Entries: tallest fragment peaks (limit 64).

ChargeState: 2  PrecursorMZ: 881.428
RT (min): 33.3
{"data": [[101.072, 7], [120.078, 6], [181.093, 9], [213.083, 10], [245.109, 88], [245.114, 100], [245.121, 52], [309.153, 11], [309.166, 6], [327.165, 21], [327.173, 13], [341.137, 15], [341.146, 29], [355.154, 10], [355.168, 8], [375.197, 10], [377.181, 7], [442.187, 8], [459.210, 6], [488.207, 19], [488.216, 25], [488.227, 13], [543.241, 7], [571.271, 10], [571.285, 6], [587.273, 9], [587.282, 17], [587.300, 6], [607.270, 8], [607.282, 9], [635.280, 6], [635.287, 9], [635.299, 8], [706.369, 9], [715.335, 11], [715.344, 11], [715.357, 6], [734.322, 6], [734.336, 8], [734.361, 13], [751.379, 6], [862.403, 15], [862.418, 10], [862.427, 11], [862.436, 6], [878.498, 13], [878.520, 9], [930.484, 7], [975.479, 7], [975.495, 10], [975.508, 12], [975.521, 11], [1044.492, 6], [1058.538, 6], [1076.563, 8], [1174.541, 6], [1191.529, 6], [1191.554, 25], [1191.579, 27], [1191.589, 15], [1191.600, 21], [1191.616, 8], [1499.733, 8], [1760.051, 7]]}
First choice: FPDQFVQITDPTQPE (99%)
Elemental formula: C80H116N18O27 | Theoretical neutral mass: 1760.8257 Da | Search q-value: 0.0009 | Protein match: Carboxypeptidase D (CPD, O75976) | Location: 637-651 | Organism: Homo sapiens | Measured neutral mass: 1760.841 Da
Matched peaks: {"y(2)": 245.114, "b(2)": 245.121, "internal PDQ": 341.146, "b(10)": 1191.579, "b(4)": 488.216, "internal PTQ": 327.165, "internal PDQFV": 587.282, "b(7)": 862.403, "b(6)": 734.361, "internal PTQ-H2O": 309.153, "internal PDQFVQ": 715.344, "b(8)": 975.495, "y(5)": 571.271, "a(5)": 607.282, "internal DPTQ": 442.187, "b(13)-H2O": 1499.733, "b(9)": 1076.563, "y(3)-H2O": 355.168, "immonium Q": 101.072, "immonium F": 120.078, "b(5)": 635.280, "b(10)-NH3": 1174.541, "b(9)-H2O": 1058.538}

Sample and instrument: The sample was sourced from Homo sapiens. A protease was not used on the sample before the peptides were measured. Instrument: TripleTOF 5600.